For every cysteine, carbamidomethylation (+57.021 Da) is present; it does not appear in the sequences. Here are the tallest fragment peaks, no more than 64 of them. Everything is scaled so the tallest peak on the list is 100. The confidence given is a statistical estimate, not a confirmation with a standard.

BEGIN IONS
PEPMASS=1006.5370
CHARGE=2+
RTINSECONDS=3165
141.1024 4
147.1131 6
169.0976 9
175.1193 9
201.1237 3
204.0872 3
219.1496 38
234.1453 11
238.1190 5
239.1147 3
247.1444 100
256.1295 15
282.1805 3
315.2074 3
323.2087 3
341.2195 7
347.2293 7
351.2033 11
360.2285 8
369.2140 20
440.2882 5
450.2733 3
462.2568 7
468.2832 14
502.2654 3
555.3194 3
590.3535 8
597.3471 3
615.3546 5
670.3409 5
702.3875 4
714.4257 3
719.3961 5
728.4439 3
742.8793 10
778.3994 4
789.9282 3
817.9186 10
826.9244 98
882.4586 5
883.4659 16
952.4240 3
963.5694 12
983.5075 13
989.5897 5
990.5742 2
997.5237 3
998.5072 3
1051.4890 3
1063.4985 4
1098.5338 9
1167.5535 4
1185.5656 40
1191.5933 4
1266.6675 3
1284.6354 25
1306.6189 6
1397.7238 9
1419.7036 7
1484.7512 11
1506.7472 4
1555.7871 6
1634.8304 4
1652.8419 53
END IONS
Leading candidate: VFIPASLVSDTYEKDLSK
Confidence in the match: very high, 99%
Also possible: n/a
Monoisotopic mass: 2011.0514 Da | Precursor error: +4.0 ppm | Matched intensity: 83% | Bond coverage: 16 of 17 | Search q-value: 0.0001
Fragment annotation: 141.1024 (PA-CO internal), 147.1131 (y1), 169.0976 (PA internal), 201.1237 (SL internal), 219.1496 (a2), 234.1453 (y2), 238.1190 (PAS-H2O internal), 247.1444 (b2), 256.1295 (PAS internal), 282.1805 (IPA internal), 347.2293 (y3), 360.2285 (b3), 369.2140 (IPAS internal), 462.2568 (y4), 468.2832 (PASLV internal), 590.3535 (y5), 597.3471 (b6-H2O), 615.3546 (b6), 719.3961 (y6), 742.8793 (y13 2+), 778.3994 (y14 2+), 817.9186 (y15-H2O 2+), 826.9244 (y15 2+), 882.4586 (y7), 883.4659 (y16 2+), 983.5075 (y8), 997.5237 (parent-H2O 2+), 1098.5338 (y9), 1167.5535 (y10-H2O), 1185.5656 (y10), 1284.6354 (y11), 1397.7238 (y12), 1484.7512 (y13), 1555.7871 (y14), 1634.8304 (y15-H2O), 1652.8419 (y15)

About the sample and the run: The proteins underwent trypsin digestion.